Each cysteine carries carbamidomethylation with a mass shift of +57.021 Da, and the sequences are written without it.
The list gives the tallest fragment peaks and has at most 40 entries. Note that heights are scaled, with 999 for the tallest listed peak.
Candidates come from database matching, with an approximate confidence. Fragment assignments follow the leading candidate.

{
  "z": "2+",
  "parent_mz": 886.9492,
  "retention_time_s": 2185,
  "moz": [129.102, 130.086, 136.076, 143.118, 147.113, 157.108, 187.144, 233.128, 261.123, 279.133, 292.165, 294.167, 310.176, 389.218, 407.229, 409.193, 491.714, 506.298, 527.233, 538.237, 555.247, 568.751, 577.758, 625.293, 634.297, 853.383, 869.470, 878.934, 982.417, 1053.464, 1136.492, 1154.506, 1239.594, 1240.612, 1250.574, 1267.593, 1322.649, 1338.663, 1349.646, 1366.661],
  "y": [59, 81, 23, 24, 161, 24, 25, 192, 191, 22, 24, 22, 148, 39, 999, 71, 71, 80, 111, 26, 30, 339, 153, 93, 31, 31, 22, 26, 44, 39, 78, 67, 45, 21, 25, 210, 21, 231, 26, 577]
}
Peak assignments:
ion	m/z
y1-H2O	129.102
y1-NH3	130.086
Y immonium	136.076
y1	147.113
int(PY-CO)	233.128
int(PY)	261.123
y2-H2O	292.165
b2	294.167
y2	310.176
y3-H2O	389.218
y3	407.229
b3	409.193
b8^2	491.714
y4	506.298
b9^2	527.233
b4	538.237
b10-H2O^2	568.751
b10^2	577.758
b11-H2O^2	625.293
b11^2	634.297
b7	853.383
b8	982.417
b9	1053.464
b10-H2O	1136.492
b10	1154.506
a11	1239.594
b11-NH3	1250.574
b11	1267.593
a12	1338.663
b12-NH3	1349.646
b12	1366.661
Suggested sequence: RHDEVSEEATLVPYK (90%)
Molecular formula: C77H121N21O27
Calculated mass: 1771.8741 Da
Error: +5.5 ppm
Explained intensity: 95%
Backbone bonds with an ion: 11 of 14
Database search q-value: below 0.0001
Protein: Chaperone protein DnaK (dnaK, A0AAE6KSK2)
Position in protein: 76-90
Precursor neutral mass: 1771.884 Da
Residues whose order the peaks leave open: R1-H2, V5-E7

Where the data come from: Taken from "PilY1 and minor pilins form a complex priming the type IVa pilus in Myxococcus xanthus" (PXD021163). The biological source of the sample is Myxococcus xanthus DK 1622. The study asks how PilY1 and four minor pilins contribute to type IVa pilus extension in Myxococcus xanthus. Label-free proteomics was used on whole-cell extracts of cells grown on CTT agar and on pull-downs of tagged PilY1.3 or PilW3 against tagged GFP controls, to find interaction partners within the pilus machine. Cells lysed in 2% SLS at 95 °C, reduced (TCEP), alkylated (iodoacetamide), acetone precipitated, trypsin digested, C18 desalted; nanoLC C18 120 min gradient on Q Exactive Plus, data-dependent MS/MS, label-free quantification (iBAQ). Recorded for this sample: strain: DK1622 derivative. The peptides come from proteins digested with trypsin.